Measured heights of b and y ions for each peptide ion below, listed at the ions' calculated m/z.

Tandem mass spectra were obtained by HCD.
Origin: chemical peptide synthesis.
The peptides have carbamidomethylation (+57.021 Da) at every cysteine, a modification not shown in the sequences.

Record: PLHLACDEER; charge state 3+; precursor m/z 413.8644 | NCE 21
175.119	17	y(1)
211.144	10	b(2)
231.147	39	b(4)++
266.666	60	b(5)++
274.619	11	y(4)++
304.162	33	y(2)
346.681	24	b(6)++
348.203	49	b(3)
354.634	37	y(5)++
390.153	22	y(6)++
404.195	47	b(7)++
433.204	32	y(3)
446.695	14	y(7)++
461.287	34	b(4)
468.716	21	b(8)++
515.225	14	y(8)++
532.324	32	b(5)
548.231	99	y(4)
571.767	41	y(9)++
708.262	100	y(5)
779.299	27	y(6)

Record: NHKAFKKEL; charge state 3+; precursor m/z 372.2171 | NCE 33
132.102	48	y(1)
252.109	100	b(2)
389.239	43	y(3)
451.241	30	b(4)
500.801	19	y(8)++
517.334	26	y(4)

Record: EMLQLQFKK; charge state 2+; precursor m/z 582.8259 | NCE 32
147.113	36	y(1)
261.090	73	b(2)
275.208	32	y(2)
332.213	1	y(5)++
374.174	10	b(3)
396.242	9	y(6)++
422.276	43	y(3)
452.784	38	y(7)++
502.233	7	b(4)
518.305	19	y(8)++
550.335	41	y(4)
615.317	5	b(5)
663.419	100	y(5)
743.376	2	b(6)
791.477	72	y(6)
890.444	1	b(7)
904.561	90	y(7)
1018.539	3	b(8)
1035.602	4	y(8)

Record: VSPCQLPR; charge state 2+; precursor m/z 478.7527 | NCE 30
175.119	2	y(1)
187.108	10	b(2)
272.172	8	y(2)
337.176	5	y(5)++
385.256	5	y(3)
385.703	100	y(6)++
429.219	8	y(7)++
513.314	19	y(4)
673.345	22	y(5)
770.398	38	y(6)
857.430	3	y(7)